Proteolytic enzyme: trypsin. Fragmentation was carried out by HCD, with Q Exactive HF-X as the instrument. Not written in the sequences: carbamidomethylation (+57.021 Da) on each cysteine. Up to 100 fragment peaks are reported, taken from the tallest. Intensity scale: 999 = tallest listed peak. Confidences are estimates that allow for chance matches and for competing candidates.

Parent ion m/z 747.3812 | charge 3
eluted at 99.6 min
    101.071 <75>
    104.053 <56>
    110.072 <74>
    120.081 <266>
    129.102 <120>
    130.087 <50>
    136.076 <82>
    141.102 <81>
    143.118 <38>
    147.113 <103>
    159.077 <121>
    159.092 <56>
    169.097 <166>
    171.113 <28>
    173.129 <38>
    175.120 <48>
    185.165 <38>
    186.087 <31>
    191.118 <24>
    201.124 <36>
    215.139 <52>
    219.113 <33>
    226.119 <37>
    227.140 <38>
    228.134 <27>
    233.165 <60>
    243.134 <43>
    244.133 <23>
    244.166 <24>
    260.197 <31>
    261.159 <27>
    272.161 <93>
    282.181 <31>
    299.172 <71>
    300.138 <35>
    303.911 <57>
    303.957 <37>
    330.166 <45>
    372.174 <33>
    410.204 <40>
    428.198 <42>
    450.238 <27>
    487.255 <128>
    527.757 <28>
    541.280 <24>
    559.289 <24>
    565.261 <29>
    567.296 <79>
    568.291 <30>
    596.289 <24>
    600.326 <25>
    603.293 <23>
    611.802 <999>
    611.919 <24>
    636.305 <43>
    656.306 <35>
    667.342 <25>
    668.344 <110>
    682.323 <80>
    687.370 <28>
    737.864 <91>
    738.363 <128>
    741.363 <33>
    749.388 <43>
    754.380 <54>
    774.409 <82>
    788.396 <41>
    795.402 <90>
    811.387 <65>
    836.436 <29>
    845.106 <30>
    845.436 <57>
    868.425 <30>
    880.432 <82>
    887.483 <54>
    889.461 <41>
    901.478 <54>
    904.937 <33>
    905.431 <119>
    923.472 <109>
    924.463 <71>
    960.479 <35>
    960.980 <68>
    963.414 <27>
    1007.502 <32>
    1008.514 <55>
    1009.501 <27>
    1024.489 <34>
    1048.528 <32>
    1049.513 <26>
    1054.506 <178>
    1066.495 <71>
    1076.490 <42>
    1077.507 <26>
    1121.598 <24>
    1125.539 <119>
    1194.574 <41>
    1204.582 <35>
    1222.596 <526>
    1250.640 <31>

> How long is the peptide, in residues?
Peptide length = 20 residues.

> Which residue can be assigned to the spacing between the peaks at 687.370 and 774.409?
Taking the difference yields 87.039, in agreement with serine (S), residue mass 87.032.

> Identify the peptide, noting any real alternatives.
#1 SRLENSTLFSSMLSSLPQDK | 99%

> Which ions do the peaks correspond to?
101.07 [immonium Q]; 104.05 [immonium M]; 120.08 [immonium F]; 129.10 [y1-H2O]; 130.09 [y1-NH3]; 147.11 [y1]; 244.13 [y4++]; 487.26 [y4]; 559.29 [b10-H2O++]; 568.29 [b10++]; 600.33 [y5]; 603.29 [b11-NH3++]; 611.80 [b11++]; 687.37 [y6]; 741.36 [precursor-H2O+++]; 774.41 [y7]; 788.40 [b7]; 868.43 [b16-H2O++]; 887.48 [y8]; 901.48 [b8]; 1048.53 [b9]; 1204.58 [b11-H2O]; 1222.60 [b11]